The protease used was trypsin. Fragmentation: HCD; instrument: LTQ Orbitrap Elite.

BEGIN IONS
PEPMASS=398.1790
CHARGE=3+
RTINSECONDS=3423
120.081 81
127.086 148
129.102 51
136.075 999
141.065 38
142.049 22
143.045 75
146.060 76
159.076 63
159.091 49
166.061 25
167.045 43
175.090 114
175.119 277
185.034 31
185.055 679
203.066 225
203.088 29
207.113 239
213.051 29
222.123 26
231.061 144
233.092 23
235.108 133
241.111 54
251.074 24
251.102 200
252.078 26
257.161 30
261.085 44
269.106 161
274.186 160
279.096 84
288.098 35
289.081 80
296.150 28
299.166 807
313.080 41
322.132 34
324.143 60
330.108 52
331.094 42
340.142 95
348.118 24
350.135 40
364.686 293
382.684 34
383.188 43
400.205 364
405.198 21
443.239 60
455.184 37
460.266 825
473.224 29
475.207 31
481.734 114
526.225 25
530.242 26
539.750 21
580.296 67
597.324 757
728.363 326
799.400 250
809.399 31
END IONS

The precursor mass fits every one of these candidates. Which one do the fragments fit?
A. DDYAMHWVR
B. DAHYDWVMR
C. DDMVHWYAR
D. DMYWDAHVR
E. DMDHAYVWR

A. Matched b and y ions per candidate: 11 for A, 1 for B, 3 for C, 2 for D and 2 for E.

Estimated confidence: 99%
What each peak is: {"immonium Y": 136.075, "immonium W": 159.091, "y1": 175.119, "a2": 203.066, "int. YA-CO": 207.113, "b2-H2O": 213.051, "y3-NH3++": 222.123, "b2": 231.061, "int. YA": 235.108, "int. MH-CO": 241.111, "int. DY-CO": 251.102, "y2-NH3": 257.161, "int. MH": 269.106, "y2": 274.186, "int. DY": 279.096, "int. HW-CO": 296.150, "y4++": 299.166, "int. HW": 324.143, "int. AMH": 340.142, "int. DYA": 350.135, "y5++": 364.686, "y6++": 400.205, "y3-NH3": 443.239, "int. MHW": 455.184, "y3": 460.266, "y7-NH3++": 473.224, "y7++": 481.734, "int. AMHW": 526.225, "y8-H2O++": 530.242, "y4-NH3": 580.296, "y4": 597.324, "y5": 728.363, "y6": 799.400}